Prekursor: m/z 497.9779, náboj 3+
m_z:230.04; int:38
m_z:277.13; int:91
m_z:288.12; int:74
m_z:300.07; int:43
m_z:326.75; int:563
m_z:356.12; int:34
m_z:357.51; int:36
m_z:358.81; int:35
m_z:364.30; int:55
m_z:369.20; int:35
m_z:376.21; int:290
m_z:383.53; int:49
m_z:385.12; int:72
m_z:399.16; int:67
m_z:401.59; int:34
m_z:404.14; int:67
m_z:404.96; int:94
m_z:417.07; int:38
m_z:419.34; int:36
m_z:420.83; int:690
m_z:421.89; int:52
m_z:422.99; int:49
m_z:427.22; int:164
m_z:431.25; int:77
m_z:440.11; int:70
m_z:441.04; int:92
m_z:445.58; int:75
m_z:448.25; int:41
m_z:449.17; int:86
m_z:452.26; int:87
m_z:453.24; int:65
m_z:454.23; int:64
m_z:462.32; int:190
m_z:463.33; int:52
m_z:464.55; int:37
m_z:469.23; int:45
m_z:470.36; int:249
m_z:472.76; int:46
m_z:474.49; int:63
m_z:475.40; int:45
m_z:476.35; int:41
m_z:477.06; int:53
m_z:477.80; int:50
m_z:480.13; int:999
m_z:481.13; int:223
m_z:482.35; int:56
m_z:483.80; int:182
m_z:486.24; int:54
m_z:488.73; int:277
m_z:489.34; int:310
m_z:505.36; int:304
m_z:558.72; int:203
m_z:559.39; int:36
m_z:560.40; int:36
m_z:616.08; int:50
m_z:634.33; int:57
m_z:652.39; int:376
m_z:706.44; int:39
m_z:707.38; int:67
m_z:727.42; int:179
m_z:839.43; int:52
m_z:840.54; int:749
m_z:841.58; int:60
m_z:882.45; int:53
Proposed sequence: RILRLSTFEK(tmt)
Estimated probability: 65%
Not ruled out: (tmt)-GVIDLIFEK(tmt), 15%; none of these, 20%
Peak assignments (top candidate):
m_z:230.04; int:38; annotation:none
m_z:277.13; int:91; annotation:none
m_z:288.12; int:74; annotation:none
m_z:300.07; int:43; annotation:none
m_z:326.75; int:563; annotation:b(5)++
m_z:356.12; int:34; annotation:none
m_z:357.51; int:36; annotation:none
m_z:358.81; int:35; annotation:none
m_z:364.30; int:55; annotation:none
m_z:369.20; int:35; annotation:none
m_z:376.21; int:290; annotation:y(1)+
m_z:383.53; int:49; annotation:none
m_z:385.12; int:72; annotation:none
m_z:399.16; int:67; annotation:none
m_z:401.59; int:34; annotation:none
m_z:404.14; int:67; annotation:none
m_z:404.96; int:94; annotation:none
m_z:417.07; int:38; annotation:none
m_z:419.34; int:36; annotation:none
m_z:420.83; int:690; annotation:y(5)++ or b(7)++
m_z:421.89; int:52; annotation:none
m_z:422.99; int:49; annotation:none
m_z:427.22; int:164; annotation:none
m_z:431.25; int:77; annotation:none
m_z:440.11; int:70; annotation:none
m_z:441.04; int:92; annotation:none
m_z:445.58; int:75; annotation:none
m_z:448.25; int:41; annotation:none
m_z:449.17; int:86; annotation:none
m_z:452.26; int:87; annotation:none
m_z:453.24; int:65; annotation:none
m_z:454.23; int:64; annotation:none
m_z:462.32; int:190; annotation:none
m_z:463.33; int:52; annotation:none
m_z:464.55; int:37; annotation:none
m_z:469.23; int:45; annotation:none
m_z:470.36; int:249; annotation:none
m_z:472.76; int:46; annotation:none
m_z:474.49; int:63; annotation:none
m_z:475.40; int:45; annotation:none
m_z:476.35; int:41; annotation:none
m_z:477.06; int:53; annotation:none
m_z:477.80; int:50; annotation:none
m_z:480.13; int:999; annotation:none
m_z:481.13; int:223; annotation:none
m_z:482.35; int:56; annotation:none
m_z:483.80; int:182; annotation:none
m_z:486.24; int:54; annotation:none
m_z:488.73; int:277; annotation:none
m_z:489.34; int:310; annotation:none
m_z:505.36; int:304; annotation:y(2)+
m_z:558.72; int:203; annotation:b(9)++
m_z:559.39; int:36; annotation:none
m_z:560.40; int:36; annotation:none
m_z:616.08; int:50; annotation:none
m_z:634.33; int:57; annotation:none
m_z:652.39; int:376; annotation:y(3)+
m_z:706.44; int:39; annotation:none
m_z:707.38; int:67; annotation:none
m_z:727.42; int:179; annotation:none
m_z:839.43; int:52; annotation:none
m_z:840.54; int:749; annotation:y(5)+ or b(7)+
m_z:841.58; int:60; annotation:none
m_z:882.45; int:53; annotation:none

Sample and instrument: Sampled organism(s): Homo sapiens. Experimental condition: fraction: 2. Proteolysis: trypsin. Mass spectrometer Orbitrap Fusion Lumos, fragmentation CID. The fragment scans are low resolution (about ±0.5 m/z).